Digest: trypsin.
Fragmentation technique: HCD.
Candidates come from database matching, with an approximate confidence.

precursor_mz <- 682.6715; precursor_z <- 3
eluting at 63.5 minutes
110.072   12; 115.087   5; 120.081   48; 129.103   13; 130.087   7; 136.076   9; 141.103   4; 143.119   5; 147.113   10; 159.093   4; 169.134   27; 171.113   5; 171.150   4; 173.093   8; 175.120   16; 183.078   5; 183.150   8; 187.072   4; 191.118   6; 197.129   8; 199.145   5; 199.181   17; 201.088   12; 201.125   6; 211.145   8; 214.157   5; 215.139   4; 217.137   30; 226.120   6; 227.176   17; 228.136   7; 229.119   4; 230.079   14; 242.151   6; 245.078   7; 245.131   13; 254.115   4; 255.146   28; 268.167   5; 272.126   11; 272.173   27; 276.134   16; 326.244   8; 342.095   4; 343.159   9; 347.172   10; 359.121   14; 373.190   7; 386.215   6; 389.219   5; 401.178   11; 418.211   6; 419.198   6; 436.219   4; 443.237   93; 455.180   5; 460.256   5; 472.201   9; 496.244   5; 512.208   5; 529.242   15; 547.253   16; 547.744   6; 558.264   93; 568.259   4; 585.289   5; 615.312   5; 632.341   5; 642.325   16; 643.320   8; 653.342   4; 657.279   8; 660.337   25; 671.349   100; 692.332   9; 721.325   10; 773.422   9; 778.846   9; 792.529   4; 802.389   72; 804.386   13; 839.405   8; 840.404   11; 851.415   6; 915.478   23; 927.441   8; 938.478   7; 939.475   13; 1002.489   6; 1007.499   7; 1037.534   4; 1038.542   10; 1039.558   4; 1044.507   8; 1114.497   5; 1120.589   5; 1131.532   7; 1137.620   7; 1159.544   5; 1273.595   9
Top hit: EAAFQIINDELMLDGNPR (prob. 99%)
Theoretical neutral mass: 2044.9888 Da | Intensity explained: 70% | Cleavages seen: 16 of 17 | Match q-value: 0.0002 | Neutral mass: 2044.993 Da | Residues whose order the peaks leave open: E1-A2
Fragment matches:
ion	m/z
imm. F	120.081
a2	173.093
y1	175.120
b2-H2O	183.078
int(II-CO)	199.181
b2	201.088
int(LD-CO)	201.125
int(QI-CO)	214.157
int(LM-CO)	217.137
int(II)	227.176
int(IN)	228.136
int(LD)	229.119
int(ND)	230.079
int(QI)	242.151
int(DE)	245.078
int(LM)	245.131
b3-H2O	254.115
y2-NH3	255.146
b3	272.126
y2	272.173
int(FQ)	276.134
int(IND)	343.159
int(AFQ)	347.172
int(NDE)	359.121
y3	386.215
int(FQI)	389.219
b4-H2O	401.178
int(AAFQ)	418.211
b4	419.198
y4	443.237
int(AFQI)	460.256
b5-H2O	529.242
b5	547.253
y5	558.264
a6	632.341
b6-H2O	642.325
y6-H2O	653.342
b6	660.337
y6	671.349
b7	773.422
y7	802.389
y8	915.478
b9	1002.489
y9	1044.507
b10-NH3	1114.497
b10	1131.532
y10	1159.544
y11	1273.595